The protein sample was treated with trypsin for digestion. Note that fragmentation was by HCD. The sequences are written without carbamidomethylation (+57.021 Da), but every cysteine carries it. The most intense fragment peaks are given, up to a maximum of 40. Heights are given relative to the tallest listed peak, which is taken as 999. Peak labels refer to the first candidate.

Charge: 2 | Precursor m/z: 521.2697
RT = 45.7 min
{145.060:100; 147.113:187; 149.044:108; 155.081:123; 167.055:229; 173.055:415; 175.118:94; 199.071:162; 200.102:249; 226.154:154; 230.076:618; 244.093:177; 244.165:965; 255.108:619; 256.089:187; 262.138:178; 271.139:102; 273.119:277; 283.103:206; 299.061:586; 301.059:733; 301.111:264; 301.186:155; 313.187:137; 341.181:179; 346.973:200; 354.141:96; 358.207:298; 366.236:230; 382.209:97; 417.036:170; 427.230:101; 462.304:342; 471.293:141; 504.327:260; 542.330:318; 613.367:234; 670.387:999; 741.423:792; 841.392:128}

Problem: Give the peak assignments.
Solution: 147.113 (y1 +K) | 244.165 (y2 +P) | 358.207 (y3 +N) | 471.293 (y4 +L) | 542.330 (y5 +A) | 613.367 (y6 +A) | 670.387 (y7 +G) | 741.423 (y8 +A) | 173.055 (b2 +GD) | 230.076 (b3 +G) | 301.111 (b4 +A) | 226.154 (y2-H2O) | 341.181 (y3-NH3) | 283.103 (b4-H2O) | 354.141 (b5-H2O) | 145.060 (a2) | 273.119 (a4) | 200.102 (internal GAA) | 244.093 (internal DGA) | 271.139 (internal AAGA) | 313.187 (internal GAAL)

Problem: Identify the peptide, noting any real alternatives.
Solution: GDGAAGAALNPK (near certain, 99%)

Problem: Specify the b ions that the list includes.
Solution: b2, b3 and b4.